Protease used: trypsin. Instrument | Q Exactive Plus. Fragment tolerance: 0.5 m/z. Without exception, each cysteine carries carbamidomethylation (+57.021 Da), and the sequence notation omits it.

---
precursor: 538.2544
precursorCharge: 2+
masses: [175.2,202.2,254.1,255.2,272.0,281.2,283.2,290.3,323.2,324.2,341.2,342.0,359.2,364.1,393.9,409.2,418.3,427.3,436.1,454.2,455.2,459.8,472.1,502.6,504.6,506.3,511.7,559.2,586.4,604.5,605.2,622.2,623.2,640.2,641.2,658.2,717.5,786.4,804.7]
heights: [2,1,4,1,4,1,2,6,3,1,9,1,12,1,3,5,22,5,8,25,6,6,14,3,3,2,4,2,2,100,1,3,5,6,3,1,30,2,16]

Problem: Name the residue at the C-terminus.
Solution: Arginine, symbol R.

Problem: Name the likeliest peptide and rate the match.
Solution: (+42.01)-DNSISVQDR
Confidence: strong

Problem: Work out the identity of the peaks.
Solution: 290.3 is y2 | 418.3 is y3 | 604.5 is y5 | 717.5 is y6 | 804.7 is y7 | 459.8 is y8²⁺ | 359.2 is b3 | 472.1 is b4 | 559.2 is b5 | 254.1 is b2-H2O | 341.2 is b3-H2O | 454.2 is b4-H2O

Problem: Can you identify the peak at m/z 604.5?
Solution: Ion: y5. m/z: 604.5. Corresponds to the last 5 residues (SVQDR), charge 1+.

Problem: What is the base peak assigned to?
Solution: m/z 604.5 is y5: the last 5 residues (SVQDR), charge 1+.

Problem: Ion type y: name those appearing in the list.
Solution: y2, y3, y5, y6, y7 and y8.